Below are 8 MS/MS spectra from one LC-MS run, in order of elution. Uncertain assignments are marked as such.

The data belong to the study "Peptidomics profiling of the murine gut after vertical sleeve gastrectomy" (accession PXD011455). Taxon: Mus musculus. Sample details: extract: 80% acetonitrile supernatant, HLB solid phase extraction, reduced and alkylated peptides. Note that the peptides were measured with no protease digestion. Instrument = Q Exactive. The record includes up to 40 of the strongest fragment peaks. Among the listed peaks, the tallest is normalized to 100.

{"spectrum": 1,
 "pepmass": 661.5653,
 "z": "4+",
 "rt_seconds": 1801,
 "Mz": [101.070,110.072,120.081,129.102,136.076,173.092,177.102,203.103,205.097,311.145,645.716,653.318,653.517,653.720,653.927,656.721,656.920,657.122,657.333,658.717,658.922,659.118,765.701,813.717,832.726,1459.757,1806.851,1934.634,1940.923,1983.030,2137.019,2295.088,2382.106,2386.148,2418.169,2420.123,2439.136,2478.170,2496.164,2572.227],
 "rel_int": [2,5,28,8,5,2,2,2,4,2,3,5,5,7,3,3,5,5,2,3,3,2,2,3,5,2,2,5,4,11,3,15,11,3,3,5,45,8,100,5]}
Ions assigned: no assignments
Peptide: no confident match

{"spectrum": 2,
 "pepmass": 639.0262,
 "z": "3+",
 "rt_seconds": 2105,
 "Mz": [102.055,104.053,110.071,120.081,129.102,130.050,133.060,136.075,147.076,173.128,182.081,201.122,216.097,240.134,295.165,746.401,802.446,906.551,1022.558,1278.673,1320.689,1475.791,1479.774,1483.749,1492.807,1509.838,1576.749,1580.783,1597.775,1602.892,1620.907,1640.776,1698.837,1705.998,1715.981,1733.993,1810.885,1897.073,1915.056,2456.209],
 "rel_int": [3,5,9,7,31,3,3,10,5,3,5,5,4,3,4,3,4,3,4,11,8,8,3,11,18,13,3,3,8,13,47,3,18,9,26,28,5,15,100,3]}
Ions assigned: no assignments
Peptide: unassigned

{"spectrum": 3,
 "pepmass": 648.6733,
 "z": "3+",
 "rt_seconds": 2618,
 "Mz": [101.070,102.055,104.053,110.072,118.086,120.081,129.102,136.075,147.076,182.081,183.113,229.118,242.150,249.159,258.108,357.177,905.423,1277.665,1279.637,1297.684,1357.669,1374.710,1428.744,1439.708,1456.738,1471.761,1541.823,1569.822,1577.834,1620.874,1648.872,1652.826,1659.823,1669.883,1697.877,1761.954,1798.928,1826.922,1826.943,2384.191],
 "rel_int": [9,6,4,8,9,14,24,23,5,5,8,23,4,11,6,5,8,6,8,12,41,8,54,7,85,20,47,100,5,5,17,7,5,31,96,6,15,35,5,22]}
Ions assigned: y1 (118.086), b13 (1357.669), b14 (1456.738), b15 (1569.822), b16 (1697.877), b17 (1826.922), y2-H2O (229.118), y3-H2O (357.177), y16-NH3 (1798.928), b14-NH3 (1439.708), a2 (101.070), a14 (1428.744), a15 (1541.823), a16 (1669.883), int(LQ) (242.150), int(QE) (258.108), imm(E) (102.055)
Peptide: AGWGRVSQSRGTNVLQEV - probable
Monoisotopic mass: 1942.9973 Da | Bonds covered: 5 of 17

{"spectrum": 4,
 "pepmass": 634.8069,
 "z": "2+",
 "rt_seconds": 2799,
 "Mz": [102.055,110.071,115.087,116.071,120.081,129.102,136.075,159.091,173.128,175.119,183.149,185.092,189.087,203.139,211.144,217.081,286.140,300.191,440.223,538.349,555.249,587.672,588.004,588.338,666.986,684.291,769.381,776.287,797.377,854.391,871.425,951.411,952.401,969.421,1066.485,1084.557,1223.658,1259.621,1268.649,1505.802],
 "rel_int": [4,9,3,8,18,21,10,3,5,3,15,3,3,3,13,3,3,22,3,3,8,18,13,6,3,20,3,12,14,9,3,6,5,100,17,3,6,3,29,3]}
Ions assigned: y2 (203.139), y3 (300.191), b4 (440.223), b5 (555.249), b6 (684.291), b7 (797.377), b8 (854.391), b9 (969.421), b10 (1066.485), b9-H2O (951.411), b9-NH3 (952.401), a7 (769.381), int(PL-CO) (183.149), int(PL) (211.144), int(IGD) (286.140), imm(E) (102.055)
Peptide: RGPEDEIGDPLA - secure
Monoisotopic mass: 1267.6044 Da | Bonds covered: 7 of 11

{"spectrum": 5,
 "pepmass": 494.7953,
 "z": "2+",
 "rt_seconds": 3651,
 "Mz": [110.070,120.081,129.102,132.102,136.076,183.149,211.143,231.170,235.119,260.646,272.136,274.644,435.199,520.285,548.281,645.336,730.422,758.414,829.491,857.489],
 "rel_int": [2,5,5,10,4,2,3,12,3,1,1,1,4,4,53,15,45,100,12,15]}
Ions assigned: y1 (132.102), y2 (231.170), b2 (272.136), b3 (435.199), b4 (548.281), b4++ (274.644), b5 (645.336), b6 (758.414), b7 (857.489), a4 (520.285), a6 (730.422), a7 (829.491), int(LP-CO) (183.149), int(LP) (211.143), imm(Y) (136.076)
Peptide: RDYLPLVL - probable
Monoisotopic mass: 987.5753 Da | Bonds covered: 6 of 7

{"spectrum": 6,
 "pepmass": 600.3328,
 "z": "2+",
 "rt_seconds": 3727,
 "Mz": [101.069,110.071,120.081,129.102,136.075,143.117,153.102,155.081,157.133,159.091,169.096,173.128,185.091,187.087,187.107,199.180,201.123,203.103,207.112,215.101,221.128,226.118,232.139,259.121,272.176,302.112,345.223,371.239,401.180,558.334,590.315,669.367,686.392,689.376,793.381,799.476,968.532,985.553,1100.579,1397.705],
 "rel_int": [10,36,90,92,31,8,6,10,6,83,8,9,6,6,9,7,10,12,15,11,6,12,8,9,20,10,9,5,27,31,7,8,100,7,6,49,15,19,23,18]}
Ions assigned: y2 (232.139), y3 (345.223), y5 (558.334), y6 (686.392), y7 (799.476), y8 (985.553), y9 (1100.579), b2 (215.101), b3 (401.180), y6-NH3 (669.367), a2 (187.107), int(DW) (302.112), imm(Q) (101.069), imm(W) (159.091)
Peptide: VDWIQNVLRG - secure
Monoisotopic mass: 1198.6459 Da | Bonds covered: 7 of 9

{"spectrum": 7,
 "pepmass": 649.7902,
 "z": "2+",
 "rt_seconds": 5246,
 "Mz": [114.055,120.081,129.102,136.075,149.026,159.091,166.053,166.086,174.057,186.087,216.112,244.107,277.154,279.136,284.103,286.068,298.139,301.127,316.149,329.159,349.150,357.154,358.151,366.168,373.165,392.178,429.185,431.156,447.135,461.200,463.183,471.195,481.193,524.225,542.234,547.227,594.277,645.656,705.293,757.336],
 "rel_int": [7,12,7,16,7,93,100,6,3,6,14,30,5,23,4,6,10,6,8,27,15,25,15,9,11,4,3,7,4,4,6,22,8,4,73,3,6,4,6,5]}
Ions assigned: y1 (166.053), y2 (279.136), y3 (366.168), y4 (481.193), y5 (594.277), y6 (757.336), b1 (114.055), b3 (357.154), b4 (471.195), b5 (542.234), b6 (705.293), y4-H2O (463.183), b5-H2O (524.225), a3 (329.159), int(NA) (186.087), int(GW-CO) (216.112), int(GW) (244.107), int(YI) (277.154), int(IDS-H2O) (298.139), int(WN) (301.127), int(IDS) (316.149), int(NAY) (349.150), int(GWN) (358.151), int(YID) (392.178), int(GWNA) (429.185), imm(Y) (136.075), imm(W) (159.091)
Peptide: (+42.01)-AGWNAYIDSLM(+15.99) - secure
Monoisotopic mass: 1297.5649 Da | Bonds covered: 9 of 10

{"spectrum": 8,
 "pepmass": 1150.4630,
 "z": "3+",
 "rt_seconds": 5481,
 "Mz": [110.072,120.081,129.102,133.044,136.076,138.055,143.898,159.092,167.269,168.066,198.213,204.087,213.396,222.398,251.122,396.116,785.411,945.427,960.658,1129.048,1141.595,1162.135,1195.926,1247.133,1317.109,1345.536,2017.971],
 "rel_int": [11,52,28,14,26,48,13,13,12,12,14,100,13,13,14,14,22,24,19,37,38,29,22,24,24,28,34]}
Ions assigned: no assignments
Peptide: none found